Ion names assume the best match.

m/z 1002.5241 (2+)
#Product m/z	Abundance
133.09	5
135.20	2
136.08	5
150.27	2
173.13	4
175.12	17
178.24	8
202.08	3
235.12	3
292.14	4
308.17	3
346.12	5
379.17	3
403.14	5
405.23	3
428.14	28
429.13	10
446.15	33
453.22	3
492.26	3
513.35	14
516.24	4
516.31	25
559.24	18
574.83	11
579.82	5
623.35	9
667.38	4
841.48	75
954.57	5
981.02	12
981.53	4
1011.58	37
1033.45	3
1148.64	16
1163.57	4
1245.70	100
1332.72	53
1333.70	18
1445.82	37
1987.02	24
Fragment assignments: 175.12 -> y1, 202.08 -> b2, 235.12 -> int. PH, 292.14 -> int. PHG, 308.17 -> int. HGI, 346.12 -> int. TED, 379.17 -> int. SPHG, 405.23 -> int. PHGI, 428.14 -> b4-H2O, 446.15 -> b4, 516.31 -> y4, 559.24 -> b5, 574.83 -> y10^2+, 623.35 -> y11^2+, 841.48 -> y7, 954.57 -> y8, 1011.58 -> y9, 1148.64 -> y10, 1163.57 -> b11, 1245.70 -> y11, 1332.72 -> y12, 1445.82 -> y13
Proposed peptide: [+43.0058]-GTEDIISPHGIPLDLLDR
Probability: 0.80
Neutral mass: 2003.034 Da

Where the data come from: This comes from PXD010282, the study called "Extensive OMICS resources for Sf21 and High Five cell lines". Organisms in this study: Spodoptera frugiperda and Trichoplusia ni. Sample details: strain: High Five; material: cells; extract: tryptic peptides, high pH reversed-phase prefractionated; method: MaxQuant Andromeda peak list, HCD FTMS. The digestion used trypsin. Fragment m/z values are singly charged equivalents where a charge could be assigned, and as recorded otherwise.